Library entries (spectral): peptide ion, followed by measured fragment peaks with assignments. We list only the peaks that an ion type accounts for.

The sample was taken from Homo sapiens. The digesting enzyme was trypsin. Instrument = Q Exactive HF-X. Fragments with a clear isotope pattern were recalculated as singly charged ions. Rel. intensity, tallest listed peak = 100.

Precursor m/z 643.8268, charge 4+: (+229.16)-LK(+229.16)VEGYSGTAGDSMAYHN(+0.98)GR
104.053 24 imm. M
110.071 56 imm. H
136.076 42 imm. Y
158.092 10 y(1)-NH3
175.119 31 y(1)
215.114 8 y(2)-NH3
230.170 64 whole tag
232.140 83 y(2)
242.617 42 y(4)^2+
253.093 7 int(HN(+0.98))
301.129 8 int(YH)
343.254 7 b(1)
347.167 39 y(3)
350.760 11 b(2)^2+
484.226 52 y(4)
647.290 69 y(5)
718.326 78 y(6)
799.581 23 b(3)
849.368 25 y(7)
928.624 29 b(4)
936.398 21 y(8)
985.644 40 b(5)
1108.447 19 y(10)
1120.714 35 a(6)
1148.708 61 b(6)
1235.740 54 b(7)
1274.753 17 b(8)-H2O
1292.761 76 b(8)
1365.814 31 a(9)
1375.800 67 b(9)-H2O
1393.809 88 b(9)
1446.837 10 b(10)-H2O
1464.846 35 b(10)
1521.866 24 b(11)
1636.895 100 b(12)
1695.931 11 a(13)
1705.916 33 b(13)-H2O
1723.928 58 b(13)
Estimated confidence: 99%

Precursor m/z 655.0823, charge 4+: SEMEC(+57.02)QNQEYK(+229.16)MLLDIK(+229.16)
101.071 10 imm. Q
102.055 12 imm. E
104.053 26 imm. M
133.043 14 imm. C(cam)
136.076 27 imm. Y
189.087 50 a(2)
201.123 14 int(LD-CO)
217.082 73 b(2)
229.118 6 int(LD)
230.170 83 whole tag
233.095 7 int(EM-CO)
243.109 8 int(QN)
261.090 19 int(EM)
272.070 13 int(EC(+57.02)-H2O)
289.096 18 int(C(+57.02)Q)
290.080 6 int(EC(+57.02))
348.122 14 b(3)
376.276 100 y(1)
403.140 7 int(C(+57.02)QN)
421.121 10 int(MEC(+57.02))
477.165 12 b(4)
489.306 5 int(K(+229.16)M)
489.360 79 y(2)
521.329 20 int(YK(+229.16))
604.387 70 y(3)
650.371 17 int(EYK(+229.16))
652.369 9 int(YK(+229.16)M)
717.471 48 y(4)
778.429 5 int(QEYK(+229.16))
781.412 7 int(EYK(+229.16)M)
830.555 9 y(5)
961.595 6 y(6)
1318.854 18 y(7)
1481.917 32 y(8)
1610.960 17 y(9)
1739.018 5 y(10)
Estimated confidence: 99%

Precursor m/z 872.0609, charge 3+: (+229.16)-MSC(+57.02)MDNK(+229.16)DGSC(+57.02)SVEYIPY
102.055 3 imm. E
136.076 34 imm. Y
230.170 31 whole tag
279.134 100 y(2)
333.215 3 a(1)
361.210 7 b(1)
448.242 3 b(2)
608.273 7 b(3)
854.340 15 b(5)
1325.641 13 b(7)
1440.667 38 b(8)
1497.688 7 b(9)
1556.727 3 a(10)
1566.709 4 b(10)-H2O
1584.721 10 b(10)
1716.756 8 a(11)
1744.749 13 b(11)
1803.788 15 a(12)
1813.773 22 b(12)-H2O
1831.783 30 b(12)
1902.858 18 a(13)
1912.840 8 b(13)-H2O
1930.852 24 b(13)
2031.900 17 a(14)
2041.878 6 b(14)-H2O
2059.895 82 b(14)
2194.962 13 a(15)
2222.958 14 b(15)
Estimated confidence: 99%